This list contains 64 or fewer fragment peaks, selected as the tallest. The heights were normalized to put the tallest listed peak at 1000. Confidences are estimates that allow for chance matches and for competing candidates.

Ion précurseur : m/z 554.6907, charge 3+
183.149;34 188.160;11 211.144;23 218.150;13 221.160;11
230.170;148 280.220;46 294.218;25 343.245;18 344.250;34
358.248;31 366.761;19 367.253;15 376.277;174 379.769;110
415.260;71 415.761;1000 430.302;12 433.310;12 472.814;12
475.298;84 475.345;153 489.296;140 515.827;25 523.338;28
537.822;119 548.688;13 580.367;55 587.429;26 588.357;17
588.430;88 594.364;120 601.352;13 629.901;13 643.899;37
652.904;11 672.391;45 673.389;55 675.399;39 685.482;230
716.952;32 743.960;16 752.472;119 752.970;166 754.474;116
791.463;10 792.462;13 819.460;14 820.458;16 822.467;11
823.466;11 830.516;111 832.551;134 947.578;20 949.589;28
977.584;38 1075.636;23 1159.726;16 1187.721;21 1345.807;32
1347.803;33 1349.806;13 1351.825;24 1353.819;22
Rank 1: (tmt)-K(tmt)QDFPLVK(tmt)
Assignment confidence: 99%
Modified residues: a TMT 6/10/11-plex tag on the N-terminus, a TMT 6/10/11-plex tag on K1 and a TMT 6/10/11-plex tag on K8 | Chemical formula: C70[13C]12H135N14[15N]3O18 | Monoisotopic mass: 1661.0485 Da | Error: +1.1 ppm | Cleavages seen: 7 of 7 | Protein: V-type proton ATPase subunit E 1 (Atp6v1e1, Q6PCU2) | Position in protein: 138-145 | Observed mass: 1661.050 Da | Order not fixed by the main ion series: none
Peak identities:
  415.76 b3++
  685.48 y4
  376.28 y1
  475.35 y2
  230.17 tag ion
  489.30 b4++
  832.55 y5
  594.36 b6++
  537.82 b5++
  830.52 b3
  588.43 y3
  977.58 b4
  643.90 b7++
  183.15 int. PL-CO
  358.25 b2++
  949.59 a4
  587.43 b1
  294.22 b1++
  211.14 int. PL
  1075.64 y7
  1187.72 b6
  947.58 y6
  343.25 y4++
  1159.73 a6
  548.69 prec-H2O+++

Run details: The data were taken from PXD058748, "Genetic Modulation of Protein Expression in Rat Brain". Source species: Rattus norvegicus. Recorded for this sample: material: whole brain. Protein digestion was performed with trypsin. Which instrument and fragmentation? Orbitrap Fusion and HCD.